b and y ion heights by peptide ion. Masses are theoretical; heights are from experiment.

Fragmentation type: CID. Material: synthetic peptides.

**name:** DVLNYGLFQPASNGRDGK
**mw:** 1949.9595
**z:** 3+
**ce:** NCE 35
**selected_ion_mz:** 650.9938
m/z & INTENSITY % & assignment \\
204.13 & 1 & y2 \\
215.10 & 9 & b2 \\
238.13 & 1 & y4(2+) \\
319.16 & 1 & y3 \\
323.67 & 1 & y6(2+) \\
328.19 & 7 & b3 \\
367.18 & 1 & y7(2+) \\
442.23 & 6 & b4 \\
451.23 & 7 & y9(2+) \\
475.26 & 3 & y4 \\
515.26 & 7 & y10(2+) \\
532.28 & 1 & y5 \\
588.79 & 15 & y11(2+) \\
605.29 & 17 & b5 \\
645.33 & 8 & y12(2+) \\
646.33 & 1 & y6 \\
662.31 & 1 & b6 \\
673.84 & 42 & y13(2+) \\
733.36 & 1 & y7 \\
755.38 & 39 & y14(2+) \\
775.40 & 2 & b7 \\
804.40 & 4 & y8 \\
812.40 & 64 & y15(2+) \\
868.94 & 100 & y16(2+) \\
874.42 & 5 & b16(2+) \\
901.45 & 2 & y9 \\
902.93 & 3 & b17(2+) \\
922.47 & 2 & b8 \\
1029.51 & 3 & y10 \\
1050.53 & 1 & b9 \\
1147.58 & 1 & b10 \\
1218.62 & 1 & b11 \\
1305.65 & 1 & b12 \\

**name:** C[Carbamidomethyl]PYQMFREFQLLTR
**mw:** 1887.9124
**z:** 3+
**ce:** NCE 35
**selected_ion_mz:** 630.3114
m/z & INTENSITY % & assignment \\
175.12 & 1 & y1 \\
195.13 & 1 & y3(2+) \\
251.67 & 1 & y4(2+) \\
258.09 & 3 & b2 \\
276.17 & 5 & y2 \\
315.70 & 1 & y5(2+) \\
389.23 & 11 & y6(2+) \\
389.25 & 11 & y3 \\
421.15 & 12 & b3 \\
492.21 & 5 & b7(2+) \\
502.33 & 20 & y4 \\
531.81 & 24 & y8(2+) \\
549.21 & 7 & b4 \\
556.74 & 5 & b8(2+) \\
605.34 & 22 & y9(2+) \\
630.27 & 1 & b9(2+) \\
630.39 & 1 & y5 \\
670.86 & 62 & y10(2+) \\
680.25 & 4 & b5 \\
694.30 & 8 & b10(2+) \\
734.89 & 49 & y11(2+) \\
750.84 & 4 & b11(2+) \\
777.46 & 6 & y6 \\
807.38 & 7 & b12(2+) \\
816.42 & 100 & y12(2+) \\
827.32 & 2 & b6 \\
857.91 & 3 & b13(2+) \\
864.95 & 31 & y13(2+) \\
906.50 & 5 & y7 \\
983.42 & 2 & b7 \\
1062.61 & 1 & y8 \\
1112.47 & 3 & b8 \\
1209.67 & 1 & y9 \\
1259.53 & 1 & b9 \\
1340.71 & 1 & y10 \\
1387.59 & 1 & b10 \\
1468.77 & 1 & y11 \\
1613.76 & 1 & b12 \\
1631.84 & 1 & y12 \\

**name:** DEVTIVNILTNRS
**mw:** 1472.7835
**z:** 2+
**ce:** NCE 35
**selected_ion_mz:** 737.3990
m/z & INTENSITY % & assignment \\
245.08 & 2 & b2 \\
262.15 & 1 & y2 \\
344.15 & 3 & b3 \\
352.21 & 1 & y6(2+) \\
376.19 & 4 & y3 \\
409.23 & 1 & y7(2+) \\
445.19 & 3 & b4 \\
477.24 & 20 & y4 \\
515.31 & 1 & y9(2+) \\
558.28 & 5 & b5 \\
565.83 & 1 & y10(2+) \\
590.33 & 12 & y5 \\
615.36 & 1 & y11(2+) \\
657.35 & 8 & b6 \\
679.89 & 1 & y12(2+) \\
684.88 & 100 & b12(2+) \\
703.41 & 3 & y6 \\
771.39 & 1 & b7 \\
817.45 & 18 & y7 \\
884.47 & 9 & b8 \\
916.52 & 20 & y8 \\
997.56 & 12 & b9 \\
1029.61 & 4 & y9 \\
1098.60 & 3 & b10 \\
1130.65 & 5 & y10 \\
1212.65 & 1 & b11 \\
1229.72 & 1 & y11 \\
1368.75 & 1 & b12 \\

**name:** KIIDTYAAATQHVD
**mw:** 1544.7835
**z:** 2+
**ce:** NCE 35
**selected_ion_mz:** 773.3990
m/z & INTENSITY % & assignment \\
233.11 & 1 & y2 \\
242.19 & 2 & b2 \\
355.27 & 3 & b3 \\
370.17 & 7 & y3 \\
371.18 & 2 & y7(2+) \\
470.30 & 16 & b4 \\
474.26 & 2 & b9(2+) \\
488.23 & 1 & y9(2+) \\
498.23 & 4 & y4 \\
571.34 & 7 & b5 \\
599.28 & 24 & y5 \\
657.35 & 62 & b12(2+) \\
670.32 & 22 & y6 \\
706.88 & 100 & b13(2+) \\
709.35 & 6 & y13(2+) \\
734.41 & 17 & b6 \\
741.35 & 36 & y7 \\
805.45 & 14 & b7 \\
812.39 & 20 & y8 \\
876.48 & 16 & b8 \\
947.52 & 19 & b9 \\
975.45 & 13 & y9 \\
1048.57 & 9 & b10 \\
1076.50 & 24 & y10 \\
1176.63 & 16 & b11 \\
1191.53 & 13 & y11 \\
1304.61 & 18 & y12 \\
1313.68 & 2 & b12 \\
1417.70 & 5 & y13 \\

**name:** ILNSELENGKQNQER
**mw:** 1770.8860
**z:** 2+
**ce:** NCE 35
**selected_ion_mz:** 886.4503
m/z & INTENSITY % & assignment \\
304.16 & 3 & y2 \\
341.22 & 5 & b3 \\
428.25 & 2 & b4 \\
432.22 & 8 & y3 \\
487.24 & 2 & y8(2+) \\
546.26 & 38 & y4 \\
551.77 & 1 & y9(2+) \\
557.29 & 11 & b5 \\
608.31 & 13 & y10(2+) \\
670.38 & 7 & b6 \\
672.83 & 10 & y11(2+) \\
674.32 & 67 & y5 \\
716.34 & 26 & y12(2+) \\
773.37 & 90 & y13(2+) \\
799.39 & 9 & b14(2+) \\
799.42 & 9 & b7 \\
802.42 & 17 & y6 \\
829.91 & 29 & y14(2+) \\
859.44 & 58 & y7 \\
913.46 & 5 & b8 \\
970.48 & 8 & b9 \\
973.48 & 100 & y8 \\
1098.58 & 9 & b10 \\
1102.52 & 75 & y9 \\
1215.61 & 73 & y10 \\
1226.64 & 18 & b11 \\
1340.68 & 7 & b12 \\
1344.65 & 15 & y11 \\
1431.68 & 12 & y12 \\
1468.74 & 5 & b13 \\
1545.73 & 12 & y13 \\
1597.78 & 12 & b14 \\
1658.81 & 1 & y14 \\

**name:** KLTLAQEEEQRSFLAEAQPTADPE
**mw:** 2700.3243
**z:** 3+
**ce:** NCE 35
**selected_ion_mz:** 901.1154
m/z & INTENSITY % & assignment \\
264.18 & 1 & b5(2+) \\
343.23 & 1 & b3 \\
360.14 & 5 & y3 \\
392.73 & 1 & b7(2+) \\
431.18 & 1 & y4 \\
456.32 & 1 & b4 \\
457.25 & 1 & b8(2+) \\
527.36 & 1 & b5 \\
532.22 & 1 & y5 \\
629.28 & 31 & y6 \\
655.41 & 1 & b6 \\
663.85 & 1 & b11(2+) \\
707.37 & 1 & b12(2+) \\
757.34 & 6 & y7 \\
766.37 & 1 & y14(2+) \\
780.90 & 4 & b13(2+) \\
784.46 & 2 & b7 \\
828.37 & 6 & y8 \\
830.40 & 2 & y15(2+) \\
837.45 & 5 & b14(2+) \\
872.97 & 18 & b15(2+) \\
894.92 & 1 & y16(2+) \\
913.50 & 1 & b8 \\
937.49 & 16 & b16(2+) \\
957.42 & 5 & y9 \\
959.44 & 1 & y17(2+) \\
973.00 & 17 & b17(2+) \\
1023.97 & 1 & y18(2+) \\
1028.45 & 5 & y10 \\
1037.03 & 100 & b18(2+) \\
1042.54 & 1 & b9 \\
1085.56 & 3 & b19(2+) \\
1123.51 & 1 & y20(2+) \\
1136.08 & 2 & b20(2+) \\
1141.54 & 1 & y11 \\
1170.60 & 1 & b10 \\
1171.60 & 26 & b21(2+) \\
1180.06 & 1 & y21(2+) \\
1229.12 & 93 & b22(2+) \\
1230.58 & 49 & y22(2+) \\
1277.64 & 2 & b23(2+) \\
1287.12 & 1 & y23(2+) \\
1288.61 & 1 & y12 \\
1326.70 & 1 & b11 \\
1375.64 & 1 & y13 \\
1413.73 & 1 & b12 \\
1560.80 & 1 & b13 \\
1673.89 & 1 & b14 \\
1744.92 & 1 & b15 \\
1873.97 & 1 & b16 \\

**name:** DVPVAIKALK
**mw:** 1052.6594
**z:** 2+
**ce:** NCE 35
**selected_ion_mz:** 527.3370
m/z & INTENSITY % & assignment \\
215.10 & 2 & b2 \\
260.20 & 1 & y2 \\
312.16 & 1 & b3 \\
331.23 & 1 & y3 \\
371.76 & 1 & y7(2+) \\
397.74 & 1 & b8(2+) \\
411.22 & 5 & b4 \\
420.29 & 100 & y8(2+) \\
454.28 & 1 & b9(2+) \\
459.33 & 1 & y4 \\
469.82 & 7 & y9(2+) \\
482.26 & 1 & b5 \\
572.41 & 1 & y5 \\
595.34 & 1 & b6 \\
643.45 & 5 & y6 \\
723.44 & 1 & b7 \\
742.52 & 2 & y7 \\
794.48 & 1 & b8 \\
839.57 & 13 & y8 \\
907.56 & 1 & b9 \\

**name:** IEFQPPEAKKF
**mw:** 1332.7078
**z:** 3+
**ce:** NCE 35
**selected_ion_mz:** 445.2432
m/z & INTENSITY % & assignment \\
166.09 & 2 & y1 \\
243.13 & 28 & b2 \\
247.16 & 2 & y4(2+) \\
294.18 & 1 & y2 \\
311.68 & 1 & y5(2+) \\
360.21 & 1 & y6(2+) \\
390.20 & 2 & b3 \\
408.73 & 26 & y7(2+) \\
422.28 & 1 & y3 \\
472.76 & 2 & y8(2+) \\
493.31 & 1 & y4 \\
518.26 & 2 & b4 \\
546.30 & 100 & y9(2+) \\
584.82 & 4 & b10(2+) \\
610.82 & 30 & y10(2+) \\
615.31 & 1 & b5 \\
622.36 & 1 & y5 \\
712.37 & 1 & b6 \\
719.41 & 1 & y6 \\
816.46 & 19 & y7 \\
841.41 & 1 & b7 \\
912.45 & 1 & b8 \\
944.52 & 1 & y8 \\
1040.54 & 1 & b9 \\

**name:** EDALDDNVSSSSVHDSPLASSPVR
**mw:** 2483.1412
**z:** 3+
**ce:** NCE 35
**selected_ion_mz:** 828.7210
m/z & INTENSITY % & assignment \\
245.08 & 1 & b2 \\
274.19 & 1 & y2 \\
316.11 & 2 & b3 \\
365.22 & 2 & y7(2+) \\
371.24 & 3 & y3 \\
413.74 & 4 & y8(2+) \\
429.20 & 4 & b4 \\
457.26 & 2 & y9(2+) \\
458.27 & 3 & y4 \\
544.22 & 3 & b5 \\
545.30 & 10 & y5 \\
583.30 & 6 & y11(2+) \\
616.34 & 10 & y6 \\
659.25 & 2 & b6 \\
676.35 & 11 & y13(2+) \\
719.87 & 14 & y14(2+) \\
728.81 & 1 & b14(2+) \\
729.43 & 8 & y7 \\
763.38 & 15 & y15(2+) \\
786.33 & 3 & b15(2+) \\
806.90 & 77 & y16(2+) \\
856.43 & 15 & y17(2+) \\
872.36 & 4 & b8 \\
913.46 & 17 & y18(2+) \\
913.51 & 17 & y9 \\
970.97 & 39 & y19(2+) \\
1028.48 & 100 & y20(2+) \\
1028.54 & 100 & y10 \\
1057.46 & 1 & b21(2+) \\
1120.54 & 13 & y22(2+) \\
1133.46 & 1 & b11 \\
1155.52 & 1 & b23(2+) \\
1165.60 & 2 & y11 \\
1220.49 & 1 & b12 \\
1319.56 & 1 & b13 \\
1438.73 & 1 & y14 \\

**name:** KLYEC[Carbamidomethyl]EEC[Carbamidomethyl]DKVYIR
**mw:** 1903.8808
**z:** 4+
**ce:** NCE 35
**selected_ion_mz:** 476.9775
m/z & INTENSITY % & assignment \\
175.12 & 7 & y1 \\
203.13 & 1 & b3(2+) \\
226.14 & 7 & y3(2+) \\
226.81 & 3 & y5(3+) \\
242.19 & 10 & b2 \\
265.16 & 3 & y6(3+) \\
267.65 & 5 & b4(2+) \\
275.67 & 1 & y4(2+) \\
288.20 & 10 & y2 \\
318.50 & 5 & y7(3+) \\
339.72 & 5 & y5(2+) \\
347.67 & 22 & b5(2+) \\
361.51 & 11 & y8(3+) \\
397.23 & 7 & y6(2+) \\
404.53 & 4 & y9(3+) \\
405.25 & 27 & b3 \\
412.19 & 17 & b6(2+) \\
451.27 & 49 & y3 \\
452.53 & 24 & b10(3+) \\
457.87 & 51 & y10(3+) \\
485.55 & 7 & b11(3+) \\
500.89 & 14 & y11(3+) \\
534.29 & 35 & b4 \\
539.90 & 3 & b12(3+) \\
541.77 & 100 & y8(2+) \\
550.33 & 10 & y4 \\
555.24 & 17 & y12(3+) \\
577.60 & 2 & b13(3+) \\
592.94 & 47 & y13(3+) \\
606.29 & 96 & y9(2+) \\
678.28 & 40 & b10(2+) \\
678.43 & 40 & y5 \\
686.31 & 23 & y10(2+) \\
694.32 & 8 & b5 \\
727.82 & 22 & b11(2+) \\
750.83 & 1 & y11(2+) \\
793.46 & 1 & y6 \\
809.35 & 1 & b12(2+) \\
823.37 & 5 & b6 \\
832.36 & 1 & y12(2+) \\
952.41 & 1 & b7 \\
953.49 & 1 & y7 \\
1082.53 & 1 & y8 \\
1112.44 & 1 & b8 \\
1227.47 & 1 & b9 \\